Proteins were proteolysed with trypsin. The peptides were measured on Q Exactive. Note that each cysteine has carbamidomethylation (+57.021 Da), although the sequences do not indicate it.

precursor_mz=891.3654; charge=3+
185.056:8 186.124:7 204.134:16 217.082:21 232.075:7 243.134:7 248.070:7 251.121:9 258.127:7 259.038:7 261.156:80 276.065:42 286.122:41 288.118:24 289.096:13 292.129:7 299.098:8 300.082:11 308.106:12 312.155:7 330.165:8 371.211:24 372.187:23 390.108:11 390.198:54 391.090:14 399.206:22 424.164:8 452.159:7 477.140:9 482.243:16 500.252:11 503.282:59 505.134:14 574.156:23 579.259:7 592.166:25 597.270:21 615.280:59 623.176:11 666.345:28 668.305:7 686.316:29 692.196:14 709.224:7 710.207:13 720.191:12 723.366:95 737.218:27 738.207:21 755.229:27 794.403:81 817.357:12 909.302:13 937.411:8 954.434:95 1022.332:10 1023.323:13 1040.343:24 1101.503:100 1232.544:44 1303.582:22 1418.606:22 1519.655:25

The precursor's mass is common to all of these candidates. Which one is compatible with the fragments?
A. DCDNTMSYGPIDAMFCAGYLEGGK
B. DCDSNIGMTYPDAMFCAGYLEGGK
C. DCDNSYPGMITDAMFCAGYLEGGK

C, peptide DCDNSYPGMITDAMFCAGYLEGGK. Compare the matched b and y ions: 16 for A, 15 for B and 20 for C.

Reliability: very strong, 99%
Peak assignments:
186.124	y2-H2O
204.134	y2
217.082	internal TD
232.075	internal CA
243.134	internal LE
248.070	a2
261.156	y3
276.065	b2
286.122	internal PGM
288.118	internal TDA
289.096	internal CAG
292.129	internal AGY
308.106	internal FC
312.155	internal ITD-H2O
330.165	internal ITD
372.187	y4-H2O
390.108	internal CDN
390.198	y4
391.090	b3
399.206	internal PGMI
452.159	internal CAGY
477.140	a4
500.252	internal PGMIT
503.282	y5
505.134	b4
574.156	b5-H2O
592.166	b5
615.280	internal PGMITD
666.345	y6
723.366	y7
737.218	b6-H2O
738.207	b6-NH3
755.229	b6
794.403	y8
909.302	b8
937.411	y9-NH3
954.434	y9
1022.332	b9-H2O
1023.323	b9-NH3
1040.343	b9
1101.503	y10
1232.544	y11
1303.582	y12
1418.606	y13
1519.655	y14